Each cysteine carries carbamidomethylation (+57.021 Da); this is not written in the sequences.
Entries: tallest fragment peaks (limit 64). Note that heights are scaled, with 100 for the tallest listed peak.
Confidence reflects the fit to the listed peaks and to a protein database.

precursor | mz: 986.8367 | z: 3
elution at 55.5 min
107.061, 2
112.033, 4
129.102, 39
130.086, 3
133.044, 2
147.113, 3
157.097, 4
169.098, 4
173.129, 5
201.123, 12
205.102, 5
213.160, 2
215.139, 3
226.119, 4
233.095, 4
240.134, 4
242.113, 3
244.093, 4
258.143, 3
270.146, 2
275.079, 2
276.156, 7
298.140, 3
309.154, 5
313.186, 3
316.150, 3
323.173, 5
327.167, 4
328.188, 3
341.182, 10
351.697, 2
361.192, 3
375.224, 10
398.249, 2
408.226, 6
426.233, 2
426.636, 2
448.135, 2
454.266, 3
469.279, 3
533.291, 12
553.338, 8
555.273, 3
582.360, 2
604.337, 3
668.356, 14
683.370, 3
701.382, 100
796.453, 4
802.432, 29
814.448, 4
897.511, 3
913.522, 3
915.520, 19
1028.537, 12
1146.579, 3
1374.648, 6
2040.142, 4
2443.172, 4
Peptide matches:
1. TMKPGSVIVDISIDQGGNCALTPAGTVEK, 99%
Molecular formula: C125H212N34O44S2; Explained intensity: 83%; Bonds covered: 15 of 28; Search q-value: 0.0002; Source protein: proton-translocating NAD(P)(+) transhydrogenase (TPE_1738, S5ZNP3); Protein positions: 276-304; Neutral mass: 2957.488 Da
Matched peaks: 129.102 y1-H2O, 130.086 y1-NH3, 133.044 imm. C(cam), 147.113 y1, 169.098 int(PA), 173.129 int(IS-CO), 201.123 int(IS), 205.102 a2, 213.160 int(VI), 215.139 int(LT), 226.119 int(PAG), 233.095 b2, 242.113 int(PGS), 244.093 int(DQ), 258.143 y2-H2O, 270.146 int(TPA), 275.079 int(NC), 276.156 y2, 298.140 int(DIS-H2O), 316.150 int(DIS), 327.167 int(TPAG), 328.188 int(IVD), 341.182 int(PGSV), 361.192 b3, 375.224 y3, 426.233 int(PAGTV), 454.266 int(PGSVI), 533.291 y5, 553.338 int(PGSVIV), 555.273 int(PAGTVE), 604.337 y6, 683.370 y7-H2O, 701.382 y7, 802.432 y8, 814.448 b8, 897.511 y9-H2O, 913.522 b9, 915.520 y9, 1028.537 b10, 1146.579 y11, 1374.648 y14

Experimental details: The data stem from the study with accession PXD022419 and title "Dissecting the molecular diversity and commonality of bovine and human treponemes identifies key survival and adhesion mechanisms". Experimental condition: organism: Treponema pedis; material: cell pellet. The enzyme used for digestion was trypsin. The mass spectrometer used for acquisition was Q Exactive.